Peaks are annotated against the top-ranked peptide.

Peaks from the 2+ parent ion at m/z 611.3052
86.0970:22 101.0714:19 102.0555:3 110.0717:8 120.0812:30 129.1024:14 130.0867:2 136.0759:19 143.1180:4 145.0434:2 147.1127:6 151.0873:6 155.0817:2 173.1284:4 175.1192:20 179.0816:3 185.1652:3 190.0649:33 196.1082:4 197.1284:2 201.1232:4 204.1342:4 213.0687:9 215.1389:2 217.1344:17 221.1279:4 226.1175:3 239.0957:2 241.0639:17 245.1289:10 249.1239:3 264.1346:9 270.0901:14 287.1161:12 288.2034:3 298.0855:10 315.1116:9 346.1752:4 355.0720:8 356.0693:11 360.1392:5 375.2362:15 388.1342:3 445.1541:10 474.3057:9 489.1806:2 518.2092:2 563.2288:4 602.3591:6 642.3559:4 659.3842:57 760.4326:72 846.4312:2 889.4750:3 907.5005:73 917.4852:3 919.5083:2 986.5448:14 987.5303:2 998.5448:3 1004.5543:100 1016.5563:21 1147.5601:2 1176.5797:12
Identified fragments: y1 (175.1192); y2 (288.2034); y3 (375.2362); y4 (474.3057); y5 (602.3591); y6 (659.3842); y7 (760.4326); y8 (907.5005); y9 (1004.5543); b2 (315.1116); b4 (563.2288); y6-NH3 (642.3559); y9-H2O (986.5448); y9-NH3 (987.5303); a1 (190.0649); a2 (287.1161); SI-CO internal (173.1284); SI internal (201.1232); PF-CO internal (217.1344); FT-CO internal (221.1279); PF internal (245.1289); FT internal (249.1239); PFT internal (346.1752); Imm-L/I (86.0970); Imm-Q (101.0714); Imm-F (120.0812)
Assignment: (cam)-C(cam)PFTGQVSIR
Reliability: 0.90
Alternative assignments: -
Modifications: carbamidomethylation on the N-terminus and carbamidomethylation on C1 | Calculated monoisotopic mass: 1220.5972 Da | Matched intensity: 70% | Bond coverage: 9 of 9 | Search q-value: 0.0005 | Protein match: Small ribosomal subunit protein uS17 N-terminal domain-containing protein (BJF96_g4375, A0A2J8F4N5) | Protein positions: 62-71

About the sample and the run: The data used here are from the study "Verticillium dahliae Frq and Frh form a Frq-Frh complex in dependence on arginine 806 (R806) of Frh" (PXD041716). The specimen is from Verticillium dahliae JR2. The sample: strain: JR2; material: mycelium; medium: simulated xylem medium; time: 2 days; extract: GFP pull-down eluate. The protease here was trypsin. The experiment used Q Exactive HF as its mass spectrometer. Processing: isotope clusters collapsed and converted to charge 1; other peaks left as measured.